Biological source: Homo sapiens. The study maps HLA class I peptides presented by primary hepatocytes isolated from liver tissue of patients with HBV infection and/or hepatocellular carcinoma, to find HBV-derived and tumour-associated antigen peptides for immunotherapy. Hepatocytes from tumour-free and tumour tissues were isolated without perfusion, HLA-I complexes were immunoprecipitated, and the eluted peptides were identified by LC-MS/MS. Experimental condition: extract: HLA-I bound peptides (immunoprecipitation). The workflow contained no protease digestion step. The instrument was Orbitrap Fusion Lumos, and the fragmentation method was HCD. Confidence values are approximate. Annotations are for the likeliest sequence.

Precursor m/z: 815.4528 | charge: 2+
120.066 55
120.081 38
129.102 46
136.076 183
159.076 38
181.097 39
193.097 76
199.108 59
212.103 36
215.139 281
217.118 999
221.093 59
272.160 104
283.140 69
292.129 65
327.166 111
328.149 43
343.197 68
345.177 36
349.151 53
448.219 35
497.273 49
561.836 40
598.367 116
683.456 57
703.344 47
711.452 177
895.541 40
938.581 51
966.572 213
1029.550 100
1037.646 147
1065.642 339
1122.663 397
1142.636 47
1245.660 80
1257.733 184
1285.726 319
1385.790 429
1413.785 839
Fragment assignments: y1 +T at 120.066 | y2 +P at 217.118 | y3 +Q at 345.177 | y12 at 1245.660 | b2 +SA at 159.076 | b3 +L at 272.160 | b6 +LGR at 598.367 | b7 +I at 711.452 | b9 +PS at 895.541 | b10 +A at 966.572 | b11 +V at 1065.642 | b12 +G at 1122.663 | b12^2 at 561.836 | b13 +Y at 1285.726 | b14 +Q at 1413.785 | y2-H2O at 199.108 | y3-H2O at 327.166 | y3-NH3 at 328.149 | a7 at 683.456 | a10 at 938.581 | a11 at 1037.646 | a13 at 1257.733 | a14 at 1385.790 | int(GY-CO) at 193.097 | int(GY) at 221.093 | int(YQ) at 292.129 | int(GYQ) at 349.151 | int(VGYQ) at 448.219 | imm(Y) at 136.076
Peptide: SALLGRIPSAVGYQPT, probability 99%
Formula: C73H120N20O22 | Monoisotopic mass: 1628.8886 Da | Share of listed intensity explained: 87% | Bond coverage: 12 of 15 | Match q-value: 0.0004 | Source protein: ATP synthase F(1) complex subunit beta, mitochondrial (ATP5F1B, P06576) | Taxon: Homo sapiens | Precursor neutral mass: 1628.891 Da | Order not shown by the fragments: S1-A2, G5-R6, P8-S9